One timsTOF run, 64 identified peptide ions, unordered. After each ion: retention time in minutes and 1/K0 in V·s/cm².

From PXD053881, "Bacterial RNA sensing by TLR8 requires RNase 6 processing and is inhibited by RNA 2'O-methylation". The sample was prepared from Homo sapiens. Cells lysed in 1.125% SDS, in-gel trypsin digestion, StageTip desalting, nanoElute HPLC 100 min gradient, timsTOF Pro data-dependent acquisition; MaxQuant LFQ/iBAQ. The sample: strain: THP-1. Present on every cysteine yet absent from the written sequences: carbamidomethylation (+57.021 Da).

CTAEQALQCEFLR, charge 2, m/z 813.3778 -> 1/K0 1.021, RT 66.6 min
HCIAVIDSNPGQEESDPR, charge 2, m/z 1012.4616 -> 1/K0 1.115, RT 29.1 min
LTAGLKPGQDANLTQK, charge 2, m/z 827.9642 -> 1/K0 1.073, RT 25.0 min
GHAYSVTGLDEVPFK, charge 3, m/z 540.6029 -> 1/K0 0.789, RT 49.7 min
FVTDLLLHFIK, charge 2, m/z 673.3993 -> 1/K0 1.002, RT 88.3 min
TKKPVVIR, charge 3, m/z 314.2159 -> 1/K0 0.675, RT 3.0 min
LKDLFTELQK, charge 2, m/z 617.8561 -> 1/K0 0.932, RT 51.7 min
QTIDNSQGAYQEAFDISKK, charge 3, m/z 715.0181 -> 1/K0 0.953, RT 48.3 min
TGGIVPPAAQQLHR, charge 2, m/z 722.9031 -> 1/K0 1.060, RT 31.6 min
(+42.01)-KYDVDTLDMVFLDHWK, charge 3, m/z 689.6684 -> 1/K0 0.931, RT 86.2 min
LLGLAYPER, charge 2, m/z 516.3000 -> 1/K0 0.848, RT 56.0 min
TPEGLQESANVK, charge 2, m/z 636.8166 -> 1/K0 0.922, RT 17.9 min
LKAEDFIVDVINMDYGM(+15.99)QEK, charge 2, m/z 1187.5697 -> 1/K0 1.244, RT 87.1 min
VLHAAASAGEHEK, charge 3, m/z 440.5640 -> 1/K0 0.783, RT 3.0 min
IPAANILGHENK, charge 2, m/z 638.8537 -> 1/K0 0.977, RT 27.8 min
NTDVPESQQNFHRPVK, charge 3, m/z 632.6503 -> 1/K0 0.862, RT 13.8 min
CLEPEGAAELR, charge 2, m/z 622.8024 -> 1/K0 0.918, RT 32.2 min
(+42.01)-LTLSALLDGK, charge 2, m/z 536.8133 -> 1/K0 0.853, RT 80.9 min
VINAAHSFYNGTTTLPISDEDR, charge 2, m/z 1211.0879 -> 1/K0 1.291, RT 60.5 min
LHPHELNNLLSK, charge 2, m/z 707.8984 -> 1/K0 1.031, RT 28.2 min
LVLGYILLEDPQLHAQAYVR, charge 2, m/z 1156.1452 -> 1/K0 1.362, RT 85.1 min
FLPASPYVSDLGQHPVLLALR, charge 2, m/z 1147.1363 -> 1/K0 1.437, RT 83.1 min
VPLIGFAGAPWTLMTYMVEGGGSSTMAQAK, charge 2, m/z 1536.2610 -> 1/K0 1.509, RT 95.2 min
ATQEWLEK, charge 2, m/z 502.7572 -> 1/K0 0.837, RT 23.0 min
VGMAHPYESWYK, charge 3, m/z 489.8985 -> 1/K0 0.815, RT 39.1 min
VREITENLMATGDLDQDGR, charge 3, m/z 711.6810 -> 1/K0 0.876, RT 52.8 min
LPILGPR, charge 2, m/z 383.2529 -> 1/K0 0.744, RT 42.7 min
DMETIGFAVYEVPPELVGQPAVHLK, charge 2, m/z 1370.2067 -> 1/K0 1.493, RT 86.9 min
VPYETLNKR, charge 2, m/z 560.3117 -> 1/K0 0.909, RT 12.2 min
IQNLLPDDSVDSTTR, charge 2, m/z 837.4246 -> 1/K0 1.038, RT 50.4 min
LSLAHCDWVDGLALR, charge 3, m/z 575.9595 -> 1/K0 0.815, RT 74.5 min
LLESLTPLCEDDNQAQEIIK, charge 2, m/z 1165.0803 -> 1/K0 1.239, RT 76.5 min
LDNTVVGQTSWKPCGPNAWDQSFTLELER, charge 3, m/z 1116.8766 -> 1/K0 1.060, RT 82.8 min
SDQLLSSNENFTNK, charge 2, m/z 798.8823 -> 1/K0 1.050, RT 39.2 min
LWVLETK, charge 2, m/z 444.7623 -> 1/K0 0.815, RT 53.3 min
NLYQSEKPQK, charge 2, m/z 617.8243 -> 1/K0 0.938, RT 7.2 min
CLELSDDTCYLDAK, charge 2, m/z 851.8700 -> 1/K0 1.052, RT 59.9 min
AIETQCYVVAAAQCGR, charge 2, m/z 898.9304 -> 1/K0 1.079, RT 47.2 min
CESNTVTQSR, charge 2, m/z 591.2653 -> 1/K0 0.866, RT 5.6 min
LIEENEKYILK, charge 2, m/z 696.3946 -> 1/K0 1.035, RT 36.5 min
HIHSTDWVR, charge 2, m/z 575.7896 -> 1/K0 0.888, RT 12.3 min
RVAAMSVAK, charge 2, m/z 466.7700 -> 1/K0 0.820, RT 7.5 min
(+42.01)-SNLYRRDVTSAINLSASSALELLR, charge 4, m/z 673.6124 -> 1/K0 0.895, RT 87.5 min
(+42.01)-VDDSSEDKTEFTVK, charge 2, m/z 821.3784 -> 1/K0 1.075, RT 30.7 min
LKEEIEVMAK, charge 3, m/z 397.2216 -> 1/K0 0.766, RT 26.3 min
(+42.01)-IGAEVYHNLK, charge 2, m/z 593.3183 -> 1/K0 0.927, RT 39.7 min
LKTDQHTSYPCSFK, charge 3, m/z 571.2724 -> 1/K0 0.836, RT 16.2 min
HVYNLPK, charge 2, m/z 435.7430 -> 1/K0 0.770, RT 11.2 min
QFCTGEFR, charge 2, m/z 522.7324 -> 1/K0 0.829, RT 27.3 min
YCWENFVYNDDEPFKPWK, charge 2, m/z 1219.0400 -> 1/K0 1.282, RT 81.7 min
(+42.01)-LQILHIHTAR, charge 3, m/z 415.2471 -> 1/K0 0.753, RT 47.7 min
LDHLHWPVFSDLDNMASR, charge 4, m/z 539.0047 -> 1/K0 0.775, RT 78.4 min
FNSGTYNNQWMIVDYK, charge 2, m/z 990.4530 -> 1/K0 1.147, RT 71.2 min
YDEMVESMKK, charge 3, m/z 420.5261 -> 1/K0 0.730, RT 17.2 min
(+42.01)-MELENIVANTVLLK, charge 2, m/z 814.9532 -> 1/K0 1.125, RT 95.3 min
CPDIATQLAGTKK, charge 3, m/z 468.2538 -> 1/K0 0.786, RT 26.8 min
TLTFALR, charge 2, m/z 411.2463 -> 1/K0 0.745, RT 49.0 min
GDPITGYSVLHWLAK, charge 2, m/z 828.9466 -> 1/K0 1.147, RT 80.8 min
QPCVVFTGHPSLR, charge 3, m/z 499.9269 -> 1/K0 0.826, RT 39.7 min
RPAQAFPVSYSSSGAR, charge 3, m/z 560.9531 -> 1/K0 0.834, RT 27.8 min
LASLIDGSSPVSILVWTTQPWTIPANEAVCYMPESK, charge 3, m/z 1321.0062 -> 1/K0 1.160, RT 95.2 min
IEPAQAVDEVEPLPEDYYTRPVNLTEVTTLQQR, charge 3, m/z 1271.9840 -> 1/K0 1.145, RT 82.1 min
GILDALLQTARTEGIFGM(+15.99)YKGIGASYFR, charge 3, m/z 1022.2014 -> 1/K0 1.052, RT 88.9 min
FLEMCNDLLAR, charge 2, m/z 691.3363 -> 1/K0 0.977, RT 69.6 min